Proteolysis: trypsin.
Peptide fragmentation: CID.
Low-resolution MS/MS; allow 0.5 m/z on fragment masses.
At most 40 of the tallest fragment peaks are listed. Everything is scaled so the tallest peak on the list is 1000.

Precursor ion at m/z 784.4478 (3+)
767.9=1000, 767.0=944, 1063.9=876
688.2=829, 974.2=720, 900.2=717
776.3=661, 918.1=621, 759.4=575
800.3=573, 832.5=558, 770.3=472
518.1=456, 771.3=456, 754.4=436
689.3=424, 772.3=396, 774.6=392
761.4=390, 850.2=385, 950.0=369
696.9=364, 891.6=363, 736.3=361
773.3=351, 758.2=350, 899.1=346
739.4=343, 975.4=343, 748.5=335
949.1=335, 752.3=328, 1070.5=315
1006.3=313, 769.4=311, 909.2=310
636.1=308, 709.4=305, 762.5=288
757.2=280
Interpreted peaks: {"y4": 518.1, "y6": 688.2, "y6 isotope": 689.3, "b14++": 696.9, "y14++": 736.3, "b8": 752.3, "y7": 759.4, "y15++": 800.3, "b17++": 832.5, "y16++": 850.2, "y18++": 949.1, "b20++": 974.2}
Best candidate: NVGALVVVKPGEQTSIAGIITER - 90%
Formula: C103H179N29O33 | Mass error: -0.2 ppm | Observed mass: 2350.322 Da | Specificity: one end was not made by the enzyme | Order taken from the database: N1-L5, P10-T14, S15-I16, G18-I19, T21-R23